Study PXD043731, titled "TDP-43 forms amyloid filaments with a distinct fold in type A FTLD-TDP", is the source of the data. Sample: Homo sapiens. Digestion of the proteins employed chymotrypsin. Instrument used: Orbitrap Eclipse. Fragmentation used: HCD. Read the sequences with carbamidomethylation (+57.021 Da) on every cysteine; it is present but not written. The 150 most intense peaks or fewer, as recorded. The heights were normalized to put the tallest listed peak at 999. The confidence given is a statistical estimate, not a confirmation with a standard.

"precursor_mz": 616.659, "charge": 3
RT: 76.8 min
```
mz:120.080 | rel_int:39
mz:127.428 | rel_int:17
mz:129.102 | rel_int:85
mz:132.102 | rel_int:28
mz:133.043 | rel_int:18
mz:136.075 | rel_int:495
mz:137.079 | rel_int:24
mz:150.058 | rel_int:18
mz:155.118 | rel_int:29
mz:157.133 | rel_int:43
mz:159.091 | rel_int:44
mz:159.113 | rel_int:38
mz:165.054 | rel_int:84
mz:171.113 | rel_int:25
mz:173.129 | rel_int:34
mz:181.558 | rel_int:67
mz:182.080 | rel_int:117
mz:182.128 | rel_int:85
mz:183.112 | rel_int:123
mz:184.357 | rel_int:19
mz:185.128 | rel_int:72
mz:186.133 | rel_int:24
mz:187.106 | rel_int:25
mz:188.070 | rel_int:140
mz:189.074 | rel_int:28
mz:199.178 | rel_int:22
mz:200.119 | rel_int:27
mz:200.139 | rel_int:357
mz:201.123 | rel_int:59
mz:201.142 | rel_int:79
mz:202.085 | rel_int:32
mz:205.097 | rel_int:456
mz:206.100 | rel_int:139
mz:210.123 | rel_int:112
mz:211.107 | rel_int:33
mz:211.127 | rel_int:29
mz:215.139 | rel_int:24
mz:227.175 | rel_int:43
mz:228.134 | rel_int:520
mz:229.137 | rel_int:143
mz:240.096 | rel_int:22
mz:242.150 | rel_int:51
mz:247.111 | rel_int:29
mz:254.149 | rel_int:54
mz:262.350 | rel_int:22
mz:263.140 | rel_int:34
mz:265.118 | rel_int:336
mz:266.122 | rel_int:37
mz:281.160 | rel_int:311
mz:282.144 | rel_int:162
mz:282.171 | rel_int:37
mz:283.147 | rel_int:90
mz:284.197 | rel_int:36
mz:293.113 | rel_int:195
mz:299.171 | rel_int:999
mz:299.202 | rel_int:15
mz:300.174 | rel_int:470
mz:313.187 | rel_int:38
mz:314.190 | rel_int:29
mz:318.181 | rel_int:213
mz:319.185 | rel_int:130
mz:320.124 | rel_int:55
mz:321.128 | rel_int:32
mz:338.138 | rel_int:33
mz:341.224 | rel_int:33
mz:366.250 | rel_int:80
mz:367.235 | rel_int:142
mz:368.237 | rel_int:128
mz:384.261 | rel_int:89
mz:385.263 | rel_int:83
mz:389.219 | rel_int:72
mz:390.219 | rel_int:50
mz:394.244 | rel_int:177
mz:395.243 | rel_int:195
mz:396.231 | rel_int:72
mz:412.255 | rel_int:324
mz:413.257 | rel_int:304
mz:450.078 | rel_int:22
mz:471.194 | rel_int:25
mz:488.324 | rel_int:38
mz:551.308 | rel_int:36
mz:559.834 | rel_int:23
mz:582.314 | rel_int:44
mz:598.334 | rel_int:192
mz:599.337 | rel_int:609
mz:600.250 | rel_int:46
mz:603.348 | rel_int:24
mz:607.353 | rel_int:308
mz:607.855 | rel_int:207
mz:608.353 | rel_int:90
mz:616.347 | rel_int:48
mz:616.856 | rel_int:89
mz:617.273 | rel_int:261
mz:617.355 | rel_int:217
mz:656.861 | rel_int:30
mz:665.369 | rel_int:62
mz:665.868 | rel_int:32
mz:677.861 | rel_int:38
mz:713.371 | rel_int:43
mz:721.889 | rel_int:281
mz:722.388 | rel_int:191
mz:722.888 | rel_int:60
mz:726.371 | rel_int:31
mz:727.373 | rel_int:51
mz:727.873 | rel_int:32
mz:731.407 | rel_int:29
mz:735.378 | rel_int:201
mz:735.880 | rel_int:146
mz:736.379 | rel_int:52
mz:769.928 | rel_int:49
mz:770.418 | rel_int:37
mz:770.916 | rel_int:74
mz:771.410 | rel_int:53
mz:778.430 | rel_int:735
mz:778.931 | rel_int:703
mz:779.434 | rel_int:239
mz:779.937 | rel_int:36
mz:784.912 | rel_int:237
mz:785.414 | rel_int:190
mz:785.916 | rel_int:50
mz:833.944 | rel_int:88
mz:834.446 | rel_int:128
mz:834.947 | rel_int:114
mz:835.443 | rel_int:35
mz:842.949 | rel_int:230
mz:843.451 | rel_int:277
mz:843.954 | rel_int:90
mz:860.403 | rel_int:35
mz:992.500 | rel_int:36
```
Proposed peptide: YELNDVRNIQDRSLL, near certain
Modifications: none
Chemical formula: C79H130N24O27
Matched intensity: 32%
Bonds covered: 8 of 14
Protein: Sickle tail protein homolog (KIAA1217, Q5T5P2)
Protein positions: 245-259
Residues whose order the peaks leave open: N4-D5, V6-I9, R12-L14
Assignments: 132.102 [y1], 136.075 [imm Y], 137.079 [imm Y 13C], 227.175 [y2-H2O], 265.118 [a2], 266.122 [a2 13C], 293.113 [b2], 488.324 [y4], 603.348 [y5], 607.353 [y10++], 607.855 [y10++ 13C], 608.353 [y10++ 13C2], 713.371 [y12-NH3++], 721.889 [y12++], 722.388 [y12++ 13C], 722.888 [y12++ 13C2], 731.407 [y6], 778.430 [y13++], 778.931 [y13++ 13C], 779.434 [y13++ 13C2], 779.937 [y13++ 13C3], 833.944 [y14-H2O++], 834.446 [y14-NH3++], 834.947 [y14-NH3++ 13C], 835.443 [y14-NH3++ 13C2], 842.949 [y14++], 843.451 [y14++ 13C], 843.954 [y14++ 13C2]